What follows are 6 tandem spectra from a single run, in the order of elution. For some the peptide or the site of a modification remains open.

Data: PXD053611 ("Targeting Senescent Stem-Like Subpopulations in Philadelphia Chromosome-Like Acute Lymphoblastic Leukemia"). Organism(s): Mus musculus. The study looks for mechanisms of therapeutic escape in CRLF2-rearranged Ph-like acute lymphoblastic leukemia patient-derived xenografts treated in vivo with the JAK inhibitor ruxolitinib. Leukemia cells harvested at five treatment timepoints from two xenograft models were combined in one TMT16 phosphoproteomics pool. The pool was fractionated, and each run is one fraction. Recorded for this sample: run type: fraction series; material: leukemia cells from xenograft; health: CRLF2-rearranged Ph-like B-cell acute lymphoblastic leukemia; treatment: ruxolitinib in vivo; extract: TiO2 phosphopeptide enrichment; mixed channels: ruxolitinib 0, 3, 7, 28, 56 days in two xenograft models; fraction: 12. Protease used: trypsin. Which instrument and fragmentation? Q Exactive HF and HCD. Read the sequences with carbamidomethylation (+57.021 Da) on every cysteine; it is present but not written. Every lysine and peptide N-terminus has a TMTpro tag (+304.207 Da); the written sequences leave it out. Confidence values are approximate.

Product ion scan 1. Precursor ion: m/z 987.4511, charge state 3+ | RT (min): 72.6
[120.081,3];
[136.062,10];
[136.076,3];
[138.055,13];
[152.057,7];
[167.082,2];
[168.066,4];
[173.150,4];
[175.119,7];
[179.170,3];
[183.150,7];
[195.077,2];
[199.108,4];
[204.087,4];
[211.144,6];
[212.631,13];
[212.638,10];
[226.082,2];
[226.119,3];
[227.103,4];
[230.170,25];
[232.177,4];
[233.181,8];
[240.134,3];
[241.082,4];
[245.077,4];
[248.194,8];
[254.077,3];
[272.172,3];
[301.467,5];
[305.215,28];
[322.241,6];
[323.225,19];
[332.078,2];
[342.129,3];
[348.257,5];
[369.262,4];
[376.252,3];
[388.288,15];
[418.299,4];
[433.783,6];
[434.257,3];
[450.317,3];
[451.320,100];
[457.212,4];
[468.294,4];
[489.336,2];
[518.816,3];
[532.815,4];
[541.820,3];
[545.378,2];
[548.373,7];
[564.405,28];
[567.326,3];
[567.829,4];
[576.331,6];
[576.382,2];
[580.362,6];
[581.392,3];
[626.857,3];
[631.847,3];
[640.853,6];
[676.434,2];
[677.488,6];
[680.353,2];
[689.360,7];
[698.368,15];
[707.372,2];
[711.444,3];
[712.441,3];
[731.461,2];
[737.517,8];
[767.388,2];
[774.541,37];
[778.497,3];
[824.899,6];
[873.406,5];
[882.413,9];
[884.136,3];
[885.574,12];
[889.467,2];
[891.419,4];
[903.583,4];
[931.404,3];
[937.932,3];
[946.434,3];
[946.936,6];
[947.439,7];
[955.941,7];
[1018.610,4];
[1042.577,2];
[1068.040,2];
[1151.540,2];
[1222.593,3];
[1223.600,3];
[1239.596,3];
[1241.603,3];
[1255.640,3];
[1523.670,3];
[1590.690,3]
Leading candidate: KES(+79.97)ESEDS(+79.97)S(+79.97)DDEPLIK - strong; KESES(+79.97)EDS(+79.97)S(+79.97)DDEPLIK - very weak
Same sequence; the site is what is uncertain.
Order not fixed by the main ion series: S3-S9
Peaks accounted for (first sequence): 305.22 is whole tag, 342.13 is internal DEP, 369.26 is b1 2+, 433.78 is b2 2+, 451.32 is y1, 468.29 is b3-H3PO4 2+, 532.82 is b4-H3PO4 2+, 564.41 is y2, 567.33 is y7 2+, 567.83 is y7 2+ 13C, 576.33 is b5-H3PO4 2+, 640.85 is b6-H3PO4 2+, 677.49 is y3, 698.37 is b7-H3PO4 2+, 737.52 is b1, 774.54 is y4, 885.57 is y5-H2O, 903.58 is y5, 1018.61 is y6

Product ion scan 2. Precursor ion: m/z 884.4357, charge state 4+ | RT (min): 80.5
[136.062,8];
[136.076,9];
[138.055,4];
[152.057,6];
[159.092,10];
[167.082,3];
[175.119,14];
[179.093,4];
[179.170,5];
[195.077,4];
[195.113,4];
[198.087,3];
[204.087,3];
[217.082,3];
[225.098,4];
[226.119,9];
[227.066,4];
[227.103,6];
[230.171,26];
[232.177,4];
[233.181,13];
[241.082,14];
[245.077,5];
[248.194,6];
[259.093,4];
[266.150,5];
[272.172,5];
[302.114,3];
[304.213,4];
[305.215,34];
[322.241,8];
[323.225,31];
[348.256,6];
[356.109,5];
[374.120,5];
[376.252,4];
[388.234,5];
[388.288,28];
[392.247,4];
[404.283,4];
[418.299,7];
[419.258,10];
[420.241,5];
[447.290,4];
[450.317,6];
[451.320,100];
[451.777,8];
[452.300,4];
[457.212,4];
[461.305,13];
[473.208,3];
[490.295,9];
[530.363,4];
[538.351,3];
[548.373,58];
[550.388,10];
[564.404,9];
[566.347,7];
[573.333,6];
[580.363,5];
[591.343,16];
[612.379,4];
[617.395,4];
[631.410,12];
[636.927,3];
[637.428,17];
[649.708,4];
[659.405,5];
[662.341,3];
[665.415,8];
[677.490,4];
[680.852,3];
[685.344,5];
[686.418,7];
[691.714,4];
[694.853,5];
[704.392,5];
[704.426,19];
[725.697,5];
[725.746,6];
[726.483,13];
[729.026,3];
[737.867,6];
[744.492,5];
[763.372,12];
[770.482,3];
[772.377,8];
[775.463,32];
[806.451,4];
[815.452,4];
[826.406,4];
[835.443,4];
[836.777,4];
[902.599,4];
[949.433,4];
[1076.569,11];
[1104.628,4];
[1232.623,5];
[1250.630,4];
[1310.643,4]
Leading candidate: NATLAWDSSHSS(+79.97)IQNS(+79.97)PKLT(+79.97)PK - weak; NATLAWDSS(+79.97)HSSIQNS(+79.97)PKLT(+79.97)PK - very weak; NATLAWDS(+79.97)SHSSIQNS(+79.97)PKLT(+79.97)PK - very weak; NATLAWDSSHS(+79.97)SIQNS(+79.97)PKLT(+79.97)PK - very weak
Same sequence; the site is what is uncertain.
Peaks accounted for (first sequence): 159.09 is imm(W), 305.22 is whole tag, 419.26 is b1, 451.32 is y1, 490.30 is b2, 530.36 is y2-H2O, 548.37 is y2, 573.33 is b3-H2O, 591.34 is b3, 631.41 is y3-H3PO4, 637.43 is y6-H3PO4 2+, 685.34 is b10-H2O 2+, 686.42 is y6 2+, 704.43 is b4, 737.87 is b11 2+, 744.49 is y4-H3PO4, 772.38 is b12-H3PO4 2+, 775.46 is b5, 1076.57 is b7, 1232.62 is b9-H2O, 1250.63 is b9

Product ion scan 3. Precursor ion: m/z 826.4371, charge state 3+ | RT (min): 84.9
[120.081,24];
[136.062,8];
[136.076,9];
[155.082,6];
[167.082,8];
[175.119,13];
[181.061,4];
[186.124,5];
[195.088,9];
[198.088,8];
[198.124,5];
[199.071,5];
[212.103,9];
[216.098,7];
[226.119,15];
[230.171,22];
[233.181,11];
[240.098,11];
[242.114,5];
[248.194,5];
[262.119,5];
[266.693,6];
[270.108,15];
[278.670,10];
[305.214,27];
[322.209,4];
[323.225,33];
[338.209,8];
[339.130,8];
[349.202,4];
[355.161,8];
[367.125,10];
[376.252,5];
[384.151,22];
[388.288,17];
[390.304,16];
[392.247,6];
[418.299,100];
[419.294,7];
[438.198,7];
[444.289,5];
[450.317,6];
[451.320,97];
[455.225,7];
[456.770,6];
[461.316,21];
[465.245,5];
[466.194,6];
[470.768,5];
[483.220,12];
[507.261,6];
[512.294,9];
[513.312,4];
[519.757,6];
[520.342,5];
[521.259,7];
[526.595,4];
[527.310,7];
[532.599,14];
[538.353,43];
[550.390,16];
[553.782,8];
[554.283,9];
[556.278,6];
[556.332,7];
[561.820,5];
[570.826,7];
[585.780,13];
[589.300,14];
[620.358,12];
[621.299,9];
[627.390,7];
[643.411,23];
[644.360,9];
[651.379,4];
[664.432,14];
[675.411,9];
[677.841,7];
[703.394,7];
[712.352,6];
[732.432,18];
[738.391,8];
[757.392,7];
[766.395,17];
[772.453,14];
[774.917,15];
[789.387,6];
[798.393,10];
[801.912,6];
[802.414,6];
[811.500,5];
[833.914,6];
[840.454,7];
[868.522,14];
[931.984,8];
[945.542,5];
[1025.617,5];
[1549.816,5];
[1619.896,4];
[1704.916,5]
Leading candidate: LCEIFTRM(+15.99)FADPHSK via the M+1 peak - very weak
Peaks accounted for: 120.08 is imm(F), 305.21 is whole tag, 338.21 is y3 2+, 390.30 is a1, 418.30 is b1, 451.32 is y1, 520.34 is y2-H2O, 538.35 is y2, 675.41 is y3, 677.84 is b8-NH3 2+

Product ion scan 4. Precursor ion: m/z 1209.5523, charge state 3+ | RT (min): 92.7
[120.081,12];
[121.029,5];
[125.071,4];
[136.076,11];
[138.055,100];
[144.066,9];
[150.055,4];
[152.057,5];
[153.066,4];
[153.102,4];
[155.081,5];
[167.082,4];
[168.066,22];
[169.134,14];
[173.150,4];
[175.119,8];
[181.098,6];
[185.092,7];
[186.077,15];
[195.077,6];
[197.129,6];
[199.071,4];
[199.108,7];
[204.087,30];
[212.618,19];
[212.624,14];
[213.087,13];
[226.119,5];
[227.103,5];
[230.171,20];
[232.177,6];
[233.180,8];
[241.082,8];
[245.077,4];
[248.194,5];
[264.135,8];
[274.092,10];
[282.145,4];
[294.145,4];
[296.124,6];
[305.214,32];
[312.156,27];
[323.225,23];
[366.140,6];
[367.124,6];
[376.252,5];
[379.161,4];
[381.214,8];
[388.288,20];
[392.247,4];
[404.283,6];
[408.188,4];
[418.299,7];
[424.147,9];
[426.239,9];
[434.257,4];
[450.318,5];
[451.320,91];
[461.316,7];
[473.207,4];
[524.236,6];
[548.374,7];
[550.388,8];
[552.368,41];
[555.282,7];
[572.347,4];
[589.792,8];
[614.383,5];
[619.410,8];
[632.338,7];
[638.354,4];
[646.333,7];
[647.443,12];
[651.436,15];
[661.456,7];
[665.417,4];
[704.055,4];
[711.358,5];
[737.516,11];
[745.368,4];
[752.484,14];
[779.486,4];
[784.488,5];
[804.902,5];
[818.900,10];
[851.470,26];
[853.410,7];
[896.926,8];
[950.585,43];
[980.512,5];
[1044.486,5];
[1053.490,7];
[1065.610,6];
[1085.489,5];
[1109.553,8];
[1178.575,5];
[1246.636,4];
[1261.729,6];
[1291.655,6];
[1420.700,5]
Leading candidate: RQFDEES(+79.97)LES(+79.97)FSSMPDPIDPTTVTK via the M+2 peak - very weak; RQFDEES(+79.97)LESFS(+79.97)SMPDPIDPTTVTK via the M+2 peak - very weak; RQFDEES(+79.97)LESFSS(+79.97)MPDPIDPTTVTK via the M+2 peak - very weak
Same sequence; the site is what is uncertain.
Peaks accounted for (first sequence): 120.08 is imm(F), 305.21 is whole tag, 426.24 is b4 2+, 451.32 is y1, 461.32 is b1, 552.37 is y2, 555.28 is b6 2+, 572.35 is b2-NH3, 589.79 is b7-H3PO4 2+, 646.33 is b8-H3PO4 2+, 651.44 is y3, 752.48 is y4, 851.47 is b4, 950.59 is y6, 980.51 is b5, 1065.61 is y7, 1109.55 is b6, 1178.58 is b7-H3PO4, 1291.66 is b8-H3PO4, 1420.70 is b9-H3PO4

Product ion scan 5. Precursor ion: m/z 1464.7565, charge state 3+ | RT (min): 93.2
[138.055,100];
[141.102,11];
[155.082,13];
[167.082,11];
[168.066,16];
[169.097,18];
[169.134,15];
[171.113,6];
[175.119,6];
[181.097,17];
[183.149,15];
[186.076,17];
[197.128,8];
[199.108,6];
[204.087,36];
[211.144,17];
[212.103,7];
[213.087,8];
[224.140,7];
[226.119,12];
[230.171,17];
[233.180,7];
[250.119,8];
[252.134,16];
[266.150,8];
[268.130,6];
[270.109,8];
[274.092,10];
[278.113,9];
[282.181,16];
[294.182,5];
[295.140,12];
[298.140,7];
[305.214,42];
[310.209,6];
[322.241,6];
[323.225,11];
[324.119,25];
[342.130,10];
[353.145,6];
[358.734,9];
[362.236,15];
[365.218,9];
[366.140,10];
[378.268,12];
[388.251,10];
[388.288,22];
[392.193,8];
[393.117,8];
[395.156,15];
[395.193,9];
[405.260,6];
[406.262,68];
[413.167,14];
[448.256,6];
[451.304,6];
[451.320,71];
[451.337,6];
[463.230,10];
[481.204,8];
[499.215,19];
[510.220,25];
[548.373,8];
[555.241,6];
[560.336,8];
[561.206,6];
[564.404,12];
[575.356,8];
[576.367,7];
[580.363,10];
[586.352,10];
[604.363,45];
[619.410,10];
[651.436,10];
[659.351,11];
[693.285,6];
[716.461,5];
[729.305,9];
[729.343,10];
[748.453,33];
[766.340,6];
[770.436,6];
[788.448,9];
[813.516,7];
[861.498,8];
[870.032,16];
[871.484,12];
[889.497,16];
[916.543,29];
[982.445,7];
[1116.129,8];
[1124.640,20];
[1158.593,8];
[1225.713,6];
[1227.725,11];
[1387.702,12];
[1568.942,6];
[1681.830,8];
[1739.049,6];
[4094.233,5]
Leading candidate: TPTPSTPGDTQPNT(+79.97)PAPVPPAEDGIKIEENSLK via the M+1 peak - weak; TPTPSTPGDTQPN(+0.98)T(+79.97)PAPVPPAEDGIKIEENSLK - very weak
The extra dalton could be deamidation or an isotope peak.
Peaks accounted for (first sequence): 266.15 is internal PAP, 270.11 is internal PGD, 294.18 is internal PVP, 298.14 is internal PAE, 305.21 is whole tag, 365.22 is internal PAPV, 378.27 is a1, 393.12 is internal PNT(+79.97), 395.19 is internal PPAE, 406.26 is b1, 413.17 is internal PAED, 451.32 is y1, 499.22 is internal PGDTQ, 510.22 is internal PPAED, 555.24 is internal PSTPGD, 561.21 is internal PNT(+79.97)PA, 564.40 is y2, 576.37 is a3, 586.35 is b3-H2O, 604.36 is b3, 651.44 is y3, 748.45 is y4-NH3, 770.44 is b5-H2O, 788.45 is b5, 861.50 is a6, 870.03 is y10 2+, 871.48 is b6-H2O, 889.50 is b6, 1116.13 is y15-NH3 2+, 1124.64 is y15 2+, 1158.59 is b9, 1387.70 is b11, 1568.94 is y8, 1681.83 is b14-H3PO4, 1739.05 is y10

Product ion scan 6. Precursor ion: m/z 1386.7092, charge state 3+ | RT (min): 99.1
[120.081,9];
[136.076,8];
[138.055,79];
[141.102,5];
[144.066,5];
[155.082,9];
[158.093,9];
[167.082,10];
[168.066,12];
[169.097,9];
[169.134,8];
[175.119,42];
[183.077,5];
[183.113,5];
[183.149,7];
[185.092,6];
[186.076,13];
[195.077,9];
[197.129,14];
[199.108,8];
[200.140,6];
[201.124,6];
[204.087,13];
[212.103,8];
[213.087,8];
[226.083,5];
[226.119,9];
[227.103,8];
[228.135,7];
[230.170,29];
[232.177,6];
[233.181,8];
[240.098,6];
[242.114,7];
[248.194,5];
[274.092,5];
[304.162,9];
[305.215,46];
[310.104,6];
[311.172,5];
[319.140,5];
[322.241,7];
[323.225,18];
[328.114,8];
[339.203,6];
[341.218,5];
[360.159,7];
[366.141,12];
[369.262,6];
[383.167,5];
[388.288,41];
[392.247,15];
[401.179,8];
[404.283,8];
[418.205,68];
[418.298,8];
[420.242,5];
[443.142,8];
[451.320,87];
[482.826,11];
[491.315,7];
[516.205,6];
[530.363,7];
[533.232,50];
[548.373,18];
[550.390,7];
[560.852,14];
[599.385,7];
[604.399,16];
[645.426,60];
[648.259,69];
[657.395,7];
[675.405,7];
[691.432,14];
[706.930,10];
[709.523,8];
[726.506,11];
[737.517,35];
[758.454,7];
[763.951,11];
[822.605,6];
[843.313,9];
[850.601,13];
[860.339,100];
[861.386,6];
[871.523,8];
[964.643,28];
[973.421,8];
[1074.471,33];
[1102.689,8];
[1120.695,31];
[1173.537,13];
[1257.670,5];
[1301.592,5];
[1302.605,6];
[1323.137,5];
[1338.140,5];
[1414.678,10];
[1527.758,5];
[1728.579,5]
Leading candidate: KINSS(+79.97)PNVNTTASGVEDLNIIQVTIPDDDNER via the M+1 peak - moderate; KINS(+79.97)SPNVNTTASGVEDLNIIQVTIPDDDNER via the M+1 peak - very weak
Same sequence; the site is what is uncertain.
Peaks accounted for (first sequence): 158.09 is y1-NH3, 175.12 is y1, 304.16 is y2, 305.22 is whole tag, 311.17 is internal PNV, 328.11 is internal PDD, 341.22 is internal LNI, 369.26 is b1 2+, 401.18 is y3-NH3, 418.21 is y3, 443.14 is internal PDDD, 482.83 is b3 2+, 516.21 is y4-NH3, 533.23 is y4, 560.85 is b5-H3PO4 2+, 648.26 is y5, 709.52 is a1, 737.52 is b1, 822.61 is a2, 843.31 is y7-NH3, 850.60 is b2, 860.34 is y7, 964.64 is b3, 973.42 is y8, 1074.47 is y9, 1120.70 is b5-H3PO4, 1173.54 is y10, 1301.59 is y11, 1302.61 is y11 13C, 1414.68 is y12, 1527.76 is y13